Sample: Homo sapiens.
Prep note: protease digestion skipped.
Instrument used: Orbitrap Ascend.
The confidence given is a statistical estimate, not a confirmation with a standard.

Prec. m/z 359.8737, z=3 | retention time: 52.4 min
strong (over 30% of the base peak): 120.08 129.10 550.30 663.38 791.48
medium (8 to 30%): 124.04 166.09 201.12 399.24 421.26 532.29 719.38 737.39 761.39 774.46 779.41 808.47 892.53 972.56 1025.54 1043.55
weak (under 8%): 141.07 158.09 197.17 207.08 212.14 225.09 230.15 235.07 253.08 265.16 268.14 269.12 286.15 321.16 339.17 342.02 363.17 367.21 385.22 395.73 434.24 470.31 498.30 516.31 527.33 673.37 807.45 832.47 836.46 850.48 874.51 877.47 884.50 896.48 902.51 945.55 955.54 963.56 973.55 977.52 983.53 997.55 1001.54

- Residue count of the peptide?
  9 residues in total.

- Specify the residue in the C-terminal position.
  Phenylalanine, i.e. F.

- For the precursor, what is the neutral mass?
  1076.599 Da, where the mass equals 3 times (m/z − 1.00728).

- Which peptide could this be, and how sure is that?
  NATKLERVF [confident]

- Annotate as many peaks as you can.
  F immonium: 120.08
a2: 158.09
y1: 166.09
internal TK-H2O: 212.14
internal TK: 230.15
y2: 265.16
internal ER-H2O: 268.14
b3-H2O: 269.12
internal ER: 286.15
internal ERV-H2O: 367.21
internal ERV: 385.22
internal LER: 399.24
y3: 421.26
internal LERV: 498.30
internal KLER: 527.33
y4-H2O: 532.29
y4: 550.30
y5: 663.38
y6-NH3: 774.46
y6: 791.48
y7-H2O: 874.51
y7: 892.53
y8-H2O: 945.55
y8: 963.56

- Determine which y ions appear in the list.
  y1, y2, y3, y4, y5, y6, y7 and y8.

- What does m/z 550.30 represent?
  At m/z 550.30: y4, corresponding to the last 4 residues (ERVF), charge 1+.